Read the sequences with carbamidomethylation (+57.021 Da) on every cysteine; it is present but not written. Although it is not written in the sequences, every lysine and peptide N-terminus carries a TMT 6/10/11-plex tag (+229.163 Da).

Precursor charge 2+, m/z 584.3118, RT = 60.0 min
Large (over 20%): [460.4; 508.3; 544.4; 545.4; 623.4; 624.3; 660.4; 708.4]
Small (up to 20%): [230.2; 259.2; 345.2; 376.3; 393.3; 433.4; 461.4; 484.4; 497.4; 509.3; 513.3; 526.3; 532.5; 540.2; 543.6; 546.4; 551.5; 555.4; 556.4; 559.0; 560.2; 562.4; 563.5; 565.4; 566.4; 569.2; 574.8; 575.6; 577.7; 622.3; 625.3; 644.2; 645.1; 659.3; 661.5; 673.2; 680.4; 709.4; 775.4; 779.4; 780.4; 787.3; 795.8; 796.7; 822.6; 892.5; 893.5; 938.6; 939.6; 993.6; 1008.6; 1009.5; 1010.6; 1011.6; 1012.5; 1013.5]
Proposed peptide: YDAEAITR 99%
Mods: only the fixed ones; Elemental formula: C48[13C]4H83N12[15N]O17; Mass error: -3.8 ppm; From protein: ABC1 atypical kinase-like domain-containing protein (Synpcc7942_0708, Q31QC9); Residues: 23-30; Order not shown by the fragments: A3-E4
Peak annotations: 259.2: y2-NH3; 393.3: b1; 460.4: y4; 461.4: y4 iso1; 508.3: b2; 509.3: b2 iso1; 575.6: p-H2O^2; 660.4: y6; 661.5: y6 iso1; 680.4: a4; 708.4: b4; 709.4: b4 iso1; 775.4: y7; 779.4: b5; 780.4: b5 iso1; 892.5: b6; 893.5: b6 iso1; 993.6: b7

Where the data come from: The sample was taken from Synechococcus elongatus PCC 7942 = FACHB-805. Conditions of this sample: strain: PCC 7942; time: dawn; extract: insoluble pellet fraction. Proteins were cut into peptides with trypsin. Mass spectrometer: Orbitrap Fusion Lumos. Fragmentation method: CID. Expect fragment mass errors of up to 0.5 m/z.